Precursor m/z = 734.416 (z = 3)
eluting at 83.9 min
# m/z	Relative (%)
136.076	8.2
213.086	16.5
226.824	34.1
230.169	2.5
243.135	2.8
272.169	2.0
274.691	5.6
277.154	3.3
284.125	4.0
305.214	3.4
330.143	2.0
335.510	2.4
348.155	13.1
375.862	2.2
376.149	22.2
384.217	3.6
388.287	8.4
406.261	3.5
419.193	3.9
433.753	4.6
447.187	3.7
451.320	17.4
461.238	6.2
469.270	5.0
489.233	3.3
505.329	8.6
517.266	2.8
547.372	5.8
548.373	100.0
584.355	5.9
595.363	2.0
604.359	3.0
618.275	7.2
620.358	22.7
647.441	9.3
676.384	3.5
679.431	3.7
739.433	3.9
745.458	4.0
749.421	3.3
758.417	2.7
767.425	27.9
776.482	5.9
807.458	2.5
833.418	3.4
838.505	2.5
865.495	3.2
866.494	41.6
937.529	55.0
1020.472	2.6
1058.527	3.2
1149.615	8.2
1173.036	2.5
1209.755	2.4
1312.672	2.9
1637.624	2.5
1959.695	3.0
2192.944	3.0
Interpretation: (tmtpro)-TVDFVAPDYIEVPK(tmtpro)
Probability: 99%
Modifications: a TMTpro tag on the N-terminus and a TMTpro tag on K14 | Elemental formula: C91[13C]14H163N17[15N]4O29 | Precursor neutral mass: 2200.226 Da | Cleavage: one end was not made by the enzyme
Interpreted peaks:
ion	m/z
Y immonium	136.076
int(PD)	213.086
int(IE)	243.135
y2++	274.691
int(YI)	277.154
int(APD)	284.125
cleaved tag	305.214
int(PDY)	376.149
b1	406.261
int(APDY)	447.187
y1	451.320
int(VDFV)	461.238
int(PDYI)	489.233
b2	505.329
y2	548.373
int(PDYIE)	618.275
b3	620.358
y3	647.441
a4	739.433
b4-H2O	749.421
b4	767.425
y4	776.482
a5	838.505
b5	866.494
b6	937.529
b8	1149.615
b9	1312.672

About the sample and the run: Protein digestion was performed with trypsin. Source instrument: Orbitrap Fusion Lumos.